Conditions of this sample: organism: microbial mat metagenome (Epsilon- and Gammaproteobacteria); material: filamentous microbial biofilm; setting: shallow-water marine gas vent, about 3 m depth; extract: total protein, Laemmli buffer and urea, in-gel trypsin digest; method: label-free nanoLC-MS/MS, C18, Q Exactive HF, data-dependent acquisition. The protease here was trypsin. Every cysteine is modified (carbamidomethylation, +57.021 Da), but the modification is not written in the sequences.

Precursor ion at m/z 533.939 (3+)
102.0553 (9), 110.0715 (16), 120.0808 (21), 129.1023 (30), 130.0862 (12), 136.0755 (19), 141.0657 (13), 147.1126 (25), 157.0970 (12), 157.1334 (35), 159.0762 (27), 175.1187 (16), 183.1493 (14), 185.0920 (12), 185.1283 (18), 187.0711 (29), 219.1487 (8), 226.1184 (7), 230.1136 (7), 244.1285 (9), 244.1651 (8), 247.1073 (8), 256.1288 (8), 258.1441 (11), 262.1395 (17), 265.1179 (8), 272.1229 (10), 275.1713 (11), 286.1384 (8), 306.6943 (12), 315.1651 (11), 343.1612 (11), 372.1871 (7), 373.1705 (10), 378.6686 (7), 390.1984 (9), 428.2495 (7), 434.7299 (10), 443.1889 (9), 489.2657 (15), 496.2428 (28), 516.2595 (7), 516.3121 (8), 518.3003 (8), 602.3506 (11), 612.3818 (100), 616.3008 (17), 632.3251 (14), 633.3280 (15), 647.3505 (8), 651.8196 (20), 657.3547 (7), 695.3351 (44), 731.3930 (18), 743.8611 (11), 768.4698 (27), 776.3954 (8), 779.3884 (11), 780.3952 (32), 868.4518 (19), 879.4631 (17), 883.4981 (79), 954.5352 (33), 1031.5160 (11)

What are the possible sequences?
LPSAAEYHEIVQDK - firm, 99%

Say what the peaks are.
ion	m/z
y12++	695.34
y1-H2O	129.10
y13+++	496.24
y1	147.11
y11++	651.82
y7	868.45
imm. Y	136.08
y6	731.39
y10++	616.30
y2	262.14
imm. H	110.07
y4	489.27
a2	183.15
y1-NH3	130.09
internal VQD	343.16
y5	602.35
y8	1031.52
y13++	743.86
y7++	434.73
internal AAE	272.12
y3-NH3	373.17
imm. E	102.06
y3	390.20
y2-H2O	244.13
internal PSA	256.13
y3-H2O	372.19
y8++	516.26
internal SAA	230.11